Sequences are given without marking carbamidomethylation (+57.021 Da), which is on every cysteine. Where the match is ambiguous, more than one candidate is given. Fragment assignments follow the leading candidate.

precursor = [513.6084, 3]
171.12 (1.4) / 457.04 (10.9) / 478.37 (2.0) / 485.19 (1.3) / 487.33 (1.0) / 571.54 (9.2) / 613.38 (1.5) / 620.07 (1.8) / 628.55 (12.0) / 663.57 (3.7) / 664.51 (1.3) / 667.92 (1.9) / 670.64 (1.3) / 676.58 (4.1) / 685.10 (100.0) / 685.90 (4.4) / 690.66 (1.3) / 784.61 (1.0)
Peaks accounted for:
478.37: y8²⁺
571.54: y9²⁺
628.55: y10²⁺
685.10: y11²⁺
457.04: y11³⁺
Shortlist:
- GILNWHQFLEGPK 0.99
Molecular formula: C73H107N19O18; Theoretical neutral mass: 1537.8041 Da; Error: -0.5 ppm; Explained intensity: 84%; Bond coverage: 4 of 12; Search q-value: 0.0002; From protein: Integrin subunit alpha 2 (ITGA2, A0ABI0NJR2)

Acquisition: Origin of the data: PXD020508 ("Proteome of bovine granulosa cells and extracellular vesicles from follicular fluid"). Sampled organism(s): Bos taurus. Conditions of this sample: material: follicular fluid extracellular vesicles; setting: small antral follicles 3-6 mm; extract: SDS-PAGE 10 bands, in-gel trypsin digest. Peptides were produced with trypsin as the protease. What were the spectra measured on? LTQ Orbitrap Velos. Fragment masses are of low resolution, good to about 0.5 m/z.